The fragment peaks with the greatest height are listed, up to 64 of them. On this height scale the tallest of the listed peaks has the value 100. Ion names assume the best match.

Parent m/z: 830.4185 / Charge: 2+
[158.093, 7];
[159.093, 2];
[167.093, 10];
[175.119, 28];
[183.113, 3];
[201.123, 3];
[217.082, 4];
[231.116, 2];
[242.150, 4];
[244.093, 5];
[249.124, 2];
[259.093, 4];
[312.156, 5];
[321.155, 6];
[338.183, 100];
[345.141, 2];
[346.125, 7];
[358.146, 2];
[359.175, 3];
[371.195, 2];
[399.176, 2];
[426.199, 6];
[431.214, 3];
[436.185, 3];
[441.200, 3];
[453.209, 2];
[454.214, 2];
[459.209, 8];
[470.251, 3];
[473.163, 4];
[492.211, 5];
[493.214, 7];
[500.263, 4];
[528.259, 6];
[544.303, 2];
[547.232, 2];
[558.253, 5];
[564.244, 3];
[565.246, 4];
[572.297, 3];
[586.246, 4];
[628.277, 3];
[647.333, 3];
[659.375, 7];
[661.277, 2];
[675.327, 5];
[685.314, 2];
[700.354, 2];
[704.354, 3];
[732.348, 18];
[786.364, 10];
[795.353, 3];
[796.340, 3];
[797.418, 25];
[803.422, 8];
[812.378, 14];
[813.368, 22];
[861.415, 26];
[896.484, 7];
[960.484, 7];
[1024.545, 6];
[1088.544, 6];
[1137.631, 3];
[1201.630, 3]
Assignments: 175.119 y1 +R, 861.415 y7, 431.214 y7++, 960.484 y8 +V, 1088.544 y9 +Q, 1201.630 y10 +L, 201.123 b2 +LS, 459.209 b4 +EE, 572.297 b5 +L, 700.354 b6 +Q, 896.484 b8 +VP, 158.093 y1-NH3, 797.418 y7-CH4SO, 1024.545 y9-CH4SO, 1137.631 y10-CH4SO, 183.113 b2-H2O, 312.156 b3-H2O, 441.200 b4-H2O, 544.303 a5, 346.125 internal-SEE, 371.195 internal-ELQ
Top candidate: LSEELQVPM(+15.99)EEALR, confident
Calculated monoisotopic mass: 1658.8185 Da
Intensity explained: 34%
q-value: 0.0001
From protein: Hemolymph juvenile hormone binding protein (A0A8R1WFH9)
Measured neutral mass: 1658.822 Da

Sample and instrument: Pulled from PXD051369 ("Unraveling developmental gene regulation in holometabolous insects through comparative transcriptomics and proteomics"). This one is from Bombyx mori. Recorded for this sample: material: whole animal; time: egg, freshly laid (white); stage: egg. The digest was prepared with trypsin. MS/MS on Orbitrap Exploris 480, fragmentation by HCD.